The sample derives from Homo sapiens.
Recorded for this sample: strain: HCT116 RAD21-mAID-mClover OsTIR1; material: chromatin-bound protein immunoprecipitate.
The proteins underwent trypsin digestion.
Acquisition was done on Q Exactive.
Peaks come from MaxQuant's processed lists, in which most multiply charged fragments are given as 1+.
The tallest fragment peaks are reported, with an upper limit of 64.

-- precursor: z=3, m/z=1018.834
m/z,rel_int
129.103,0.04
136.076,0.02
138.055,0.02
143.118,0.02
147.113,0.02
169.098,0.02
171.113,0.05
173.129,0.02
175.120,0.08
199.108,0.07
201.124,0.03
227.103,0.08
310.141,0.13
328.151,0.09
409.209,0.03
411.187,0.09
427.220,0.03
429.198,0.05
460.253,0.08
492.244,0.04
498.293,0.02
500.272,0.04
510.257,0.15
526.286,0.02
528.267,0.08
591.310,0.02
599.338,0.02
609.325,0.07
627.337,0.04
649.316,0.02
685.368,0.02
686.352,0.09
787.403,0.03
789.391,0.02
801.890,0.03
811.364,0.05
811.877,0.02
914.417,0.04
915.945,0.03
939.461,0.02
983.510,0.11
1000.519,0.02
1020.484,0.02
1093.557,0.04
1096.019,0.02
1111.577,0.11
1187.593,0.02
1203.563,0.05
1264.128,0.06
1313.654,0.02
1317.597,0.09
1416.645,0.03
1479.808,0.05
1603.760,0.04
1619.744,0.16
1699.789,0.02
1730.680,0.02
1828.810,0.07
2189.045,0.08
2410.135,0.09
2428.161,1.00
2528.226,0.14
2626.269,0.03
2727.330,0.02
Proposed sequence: TPETVVPAAPELQPSTSTDQPVTPEPTSR with a sodium ion in place of a proton (+21.982 Da) (unlocalised), probability 0.90
Protein match: Mediator of DNA damage checkpoint protein 1 (MDC1, Q14676); Species: Homo sapiens; Neutral mass: 3053.480 Da
Peak assignments: y1 175.120, y4 460.253, y6 686.352, y7 787.403, y9 983.510, y10 1111.577, y15^2 801.890, y20 2189.045, y23 2428.161, y24^2 1264.128, y25 2626.269, y25^2 1313.654, y26 2727.330, b2 199.108, b3 328.151, b4 429.198, b5 528.267, b6 627.337, y10-18 1093.557, y23-18 2410.135, b3-18 310.141, b4-18 411.187, b5-18 510.257, b6-18 609.325, a2 171.113, a5 500.272, a6 599.338, internal-PA 169.098, internal-TV-28 173.129, internal-TV 201.124, internal-PE 227.103, internal-PETV 427.220, internal-PETVV 526.286